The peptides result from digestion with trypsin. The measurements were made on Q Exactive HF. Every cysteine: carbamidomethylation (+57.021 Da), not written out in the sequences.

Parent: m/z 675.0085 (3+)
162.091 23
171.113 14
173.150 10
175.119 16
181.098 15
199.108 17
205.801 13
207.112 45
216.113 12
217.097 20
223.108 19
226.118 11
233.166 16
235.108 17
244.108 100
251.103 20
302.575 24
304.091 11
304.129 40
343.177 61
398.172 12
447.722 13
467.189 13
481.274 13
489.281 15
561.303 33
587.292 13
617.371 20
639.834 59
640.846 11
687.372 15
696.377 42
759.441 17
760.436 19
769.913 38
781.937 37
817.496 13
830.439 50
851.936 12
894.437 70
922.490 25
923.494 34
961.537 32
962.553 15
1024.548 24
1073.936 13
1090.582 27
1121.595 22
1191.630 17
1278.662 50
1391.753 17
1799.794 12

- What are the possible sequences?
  {"FSSYFLSTEGSSLKLNSR": "99%"}

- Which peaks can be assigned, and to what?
  y1 = 175.119, y4 = 489.281, y5 = 617.371, y7 = 817.496, y9 = 961.537, y9 2+ = 481.274, y10 = 1090.582, y11 = 1191.630, y12 = 1278.662, y12 2+ = 639.834, y13 = 1391.753, y13 2+ = 696.377, y14 2+ = 769.913, b2 = 235.108, y13-H2O 2+ = 687.372, b2-H2O = 217.097, b3-H2O = 304.129, b4-H2O = 467.189, a2 = 207.112, internal SYF = 398.172

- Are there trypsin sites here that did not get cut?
  The missed-cleavage count is 1, with no cut after K14.

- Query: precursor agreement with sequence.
  The calculated m/z is 675.0092, so the error is -1.1 ppm.

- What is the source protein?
  Nephrocystin 3-like N-terminal domain-containing protein (ASPBRDRAFT_211648, A0A1L9U3L0), residues 1659 to 1676.

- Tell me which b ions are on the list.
  b2.